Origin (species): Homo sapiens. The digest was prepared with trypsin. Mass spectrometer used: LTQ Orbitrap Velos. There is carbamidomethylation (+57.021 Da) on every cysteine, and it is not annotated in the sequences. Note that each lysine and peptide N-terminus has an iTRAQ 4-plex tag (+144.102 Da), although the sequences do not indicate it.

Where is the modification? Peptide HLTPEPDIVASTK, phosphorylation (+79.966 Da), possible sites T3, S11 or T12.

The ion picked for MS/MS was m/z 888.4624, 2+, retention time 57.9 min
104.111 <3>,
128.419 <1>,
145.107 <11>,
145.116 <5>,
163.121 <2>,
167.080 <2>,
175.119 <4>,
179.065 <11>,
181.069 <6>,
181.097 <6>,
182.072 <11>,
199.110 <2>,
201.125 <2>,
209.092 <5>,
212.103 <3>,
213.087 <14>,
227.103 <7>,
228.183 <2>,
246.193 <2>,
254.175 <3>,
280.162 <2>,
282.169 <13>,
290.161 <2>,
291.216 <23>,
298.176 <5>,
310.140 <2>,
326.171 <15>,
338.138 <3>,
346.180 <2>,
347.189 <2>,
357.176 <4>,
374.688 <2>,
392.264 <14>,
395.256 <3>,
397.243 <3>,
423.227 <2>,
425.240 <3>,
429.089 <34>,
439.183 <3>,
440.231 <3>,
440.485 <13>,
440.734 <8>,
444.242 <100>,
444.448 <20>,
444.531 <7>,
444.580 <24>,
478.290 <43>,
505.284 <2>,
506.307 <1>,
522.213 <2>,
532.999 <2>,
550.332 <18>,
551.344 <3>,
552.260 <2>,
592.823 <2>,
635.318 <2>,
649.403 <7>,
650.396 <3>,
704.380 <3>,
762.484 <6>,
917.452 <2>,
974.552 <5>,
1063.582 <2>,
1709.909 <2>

Modified at T3: HLT[Phospho]PEPDIVASTK. The site that agrees with y4 at 550.332, y5 at 649.403 and y6 at 762.484 is T3 and not S11. The ions y2 at 392.264, y4 at 550.332 and y5 at 649.403 fit T3 and not T12.

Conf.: 99%
Peak assignments:
  145.11 cleaved tag
  254.18 a1
  282.17 b1
  291.22 y1
  326.17 internal PDI
  392.26 y2
  395.26 b2
  425.24 internal PDIV
  439.18 internal PEPD
  478.29 b3-H3PO4
  550.33 y4
  551.34 y4 isotope
  552.26 internal PEPDI
  649.40 y5
  650.40 y5 isotope
  704.38 b5-H3PO4
  762.48 y6